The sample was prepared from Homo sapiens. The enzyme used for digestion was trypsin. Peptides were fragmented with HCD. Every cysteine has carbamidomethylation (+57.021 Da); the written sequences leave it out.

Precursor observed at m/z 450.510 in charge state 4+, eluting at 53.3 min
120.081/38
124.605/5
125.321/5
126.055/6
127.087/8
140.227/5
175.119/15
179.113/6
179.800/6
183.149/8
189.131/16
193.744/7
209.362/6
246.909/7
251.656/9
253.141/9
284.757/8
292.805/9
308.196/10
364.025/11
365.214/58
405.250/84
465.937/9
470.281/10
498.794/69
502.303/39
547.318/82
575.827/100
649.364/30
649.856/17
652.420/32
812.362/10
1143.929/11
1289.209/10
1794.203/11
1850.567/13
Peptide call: PLPPPFGPGMRPPLGLR (0.99)
Backbone bonds with an ion: 9 of 16 | From protein: Transport and Golgi organization protein 1 homolog (MIA3, Q5JRA6) | Location: 1799-1815 | Protein's organism: Homo sapiens | Residues the ladder does not order: P1-P3, M10-R11, P12-L16
Labelled peaks: {"y11++": 575.827, "b4+": 405.250, "y10++": 547.318, "y9++": 498.794, "y10+++": 365.214, "b5+": 502.303, "imm. F": 120.081, "y6+": 652.420, "b6+": 649.364, "y1+": 175.119, "y8++": 470.281, "b3+": 308.196, "a2+": 183.149}